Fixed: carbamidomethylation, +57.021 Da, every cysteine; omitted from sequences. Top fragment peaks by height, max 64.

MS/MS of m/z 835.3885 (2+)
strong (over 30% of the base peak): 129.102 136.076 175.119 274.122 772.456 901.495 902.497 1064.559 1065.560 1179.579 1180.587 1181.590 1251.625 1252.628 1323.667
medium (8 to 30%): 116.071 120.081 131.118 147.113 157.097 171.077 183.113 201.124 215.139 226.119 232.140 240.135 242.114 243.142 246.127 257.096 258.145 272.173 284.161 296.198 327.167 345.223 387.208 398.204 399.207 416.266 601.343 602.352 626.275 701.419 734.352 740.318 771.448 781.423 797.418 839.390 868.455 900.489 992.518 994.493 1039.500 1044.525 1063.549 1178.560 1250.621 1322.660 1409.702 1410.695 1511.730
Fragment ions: 136.076 -> imm. Y, 246.127 -> a2, 274.122 -> b2, 387.208 -> b3, 626.275 -> y5, 740.318 -> y6, 839.390 -> y7, 1039.500 -> y9
First choice: LCIEDSIVNKNYDS (confidence 90%)
Modifications: only the fixed ones; Elemental formula: C70H112N18O27S; Calculated monoisotopic mass: 1668.7665 Da; Explained intensity: 15%; Protein match: 40S ribosomal protein S21 (pdam_00003718, A0A3M6UEI4); Position in protein: 71-84; Neutral mass: 1668.762 Da; Residues whose order the peaks leave open: L1-C2, E4-D5, S6-I7, K10-S14

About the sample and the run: Origin (species): Pocillopora acuta. The sample: material: whole larvae (pool of 10); time: planula larva. Proteins were proteolysed with trypsin. Mass spectrometer Q Exactive HF, fragmentation HCD.